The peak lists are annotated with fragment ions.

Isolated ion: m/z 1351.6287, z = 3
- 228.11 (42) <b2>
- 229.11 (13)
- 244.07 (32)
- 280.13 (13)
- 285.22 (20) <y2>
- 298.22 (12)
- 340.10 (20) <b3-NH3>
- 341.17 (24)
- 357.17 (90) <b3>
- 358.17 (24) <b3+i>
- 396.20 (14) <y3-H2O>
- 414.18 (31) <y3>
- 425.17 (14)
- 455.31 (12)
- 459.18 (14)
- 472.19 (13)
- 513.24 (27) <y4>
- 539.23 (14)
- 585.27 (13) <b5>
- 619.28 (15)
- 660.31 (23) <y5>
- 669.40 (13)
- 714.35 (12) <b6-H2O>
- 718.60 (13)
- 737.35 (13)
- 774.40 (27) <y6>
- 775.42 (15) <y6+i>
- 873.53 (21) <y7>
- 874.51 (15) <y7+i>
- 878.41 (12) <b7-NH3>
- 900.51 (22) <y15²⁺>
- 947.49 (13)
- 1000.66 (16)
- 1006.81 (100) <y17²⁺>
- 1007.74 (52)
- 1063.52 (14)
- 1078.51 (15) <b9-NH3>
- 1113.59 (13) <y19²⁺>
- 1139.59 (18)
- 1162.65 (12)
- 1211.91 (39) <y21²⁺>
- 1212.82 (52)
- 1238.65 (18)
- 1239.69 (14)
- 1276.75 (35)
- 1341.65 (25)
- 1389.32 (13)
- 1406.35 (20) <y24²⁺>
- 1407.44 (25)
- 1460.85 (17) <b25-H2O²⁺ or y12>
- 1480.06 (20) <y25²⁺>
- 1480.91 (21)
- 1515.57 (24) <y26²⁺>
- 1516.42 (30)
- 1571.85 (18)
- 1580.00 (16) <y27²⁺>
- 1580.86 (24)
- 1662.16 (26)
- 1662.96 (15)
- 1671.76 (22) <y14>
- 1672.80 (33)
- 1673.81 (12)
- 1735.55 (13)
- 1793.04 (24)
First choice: LNEIDFYEAFMEEPVTIPDKPNSEEEIVNFVEEH [secure]
Modified residues: none
Formula: C182H266N40O63S
Theoretical neutral mass: 4051.8561 Da
Error: +2.0 ppm
Cleavages seen: 18 of 33
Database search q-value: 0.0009
Protein: Calsequestrin-1 (CASQ1, P31415)
Organism: Homo sapiens
Observed mass: 4051.864 Da
Specificity: one end was not made by the enzyme

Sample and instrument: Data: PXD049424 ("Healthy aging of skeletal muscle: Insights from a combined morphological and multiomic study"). Biological source: Homo sapiens. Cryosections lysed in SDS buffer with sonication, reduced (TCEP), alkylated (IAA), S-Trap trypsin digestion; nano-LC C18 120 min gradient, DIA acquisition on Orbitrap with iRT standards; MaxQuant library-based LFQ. The sample: material: skeletal muscle biopsy; clinical group: healthy (no neuromuscular disorder); extract: whole tissue protein lysate, tryptic digest. Protein cleavage by trypsin. Setup: Orbitrap Fusion Lumos, HCD. Low-resolution MS/MS; allow 0.5 m/z on fragment masses.